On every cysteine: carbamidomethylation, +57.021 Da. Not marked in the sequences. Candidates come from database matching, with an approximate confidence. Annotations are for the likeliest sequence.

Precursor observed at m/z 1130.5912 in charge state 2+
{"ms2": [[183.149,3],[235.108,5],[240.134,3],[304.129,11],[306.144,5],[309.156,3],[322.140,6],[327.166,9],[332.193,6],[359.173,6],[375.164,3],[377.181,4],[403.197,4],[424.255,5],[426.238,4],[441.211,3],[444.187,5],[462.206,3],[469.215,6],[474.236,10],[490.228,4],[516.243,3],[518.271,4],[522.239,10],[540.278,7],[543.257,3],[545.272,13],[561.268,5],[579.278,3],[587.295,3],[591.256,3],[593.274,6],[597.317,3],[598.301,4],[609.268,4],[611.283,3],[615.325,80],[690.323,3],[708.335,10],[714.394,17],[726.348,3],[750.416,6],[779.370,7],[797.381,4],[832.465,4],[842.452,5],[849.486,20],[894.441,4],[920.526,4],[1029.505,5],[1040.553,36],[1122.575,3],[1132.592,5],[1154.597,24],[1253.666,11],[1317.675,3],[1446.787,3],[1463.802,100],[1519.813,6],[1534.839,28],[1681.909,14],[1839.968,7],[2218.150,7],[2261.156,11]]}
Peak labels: y3+ +GQK at 332.193, y4+ +W at 518.271, y5+ +P at 615.325, y6+ +V at 714.394, y7+ +Q at 842.452, y9+ +PT at 1040.553, y10+ +N at 1154.597, y11+ +V at 1253.666, y13+ +PI at 1463.802, y14+ +A at 1534.839, y15+ +F at 1681.909, y17+ +SA at 1839.968, b2+ +YA at 235.108, b3+ +S at 322.140, b6+ +VSA at 579.278, b7+ +F at 726.348, b8+ +A at 797.381, b9+ +P at 894.441, b13+ at 1317.675, y5-NH3+ at 598.301, y13-NH3+ at 1446.787, b3-H2O+ at 304.129, b4-H2O+ at 403.197, b5-H2O+ at 490.228, b6-H2O+ at 561.268, b7-H2O+ at 708.335, b8-H2O+ at 779.370, internal SAF at 306.144, internal PTQ-H2O at 309.156, internal PTQ at 327.166, internal SAFA at 377.181, internal PIVN at 424.255, internal PTQV at 426.238, internal NPTQ at 441.211
Top hit: YASVSAFAPIVNPTQVPWGQK
Conf.: 99%
Runners-up: -
Share of listed intensity explained: 72%
Bonds covered: 16 of 20
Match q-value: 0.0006
Neutral mass: 2259.168 Da

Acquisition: The sample was obtained from Enterobacter cloacae. Digestion was done with trypsin. The mass spectrometer used for acquisition was Q Exactive Plus. Peaks come from MaxQuant's processed lists, in which most multiply charged fragments are given as 1+.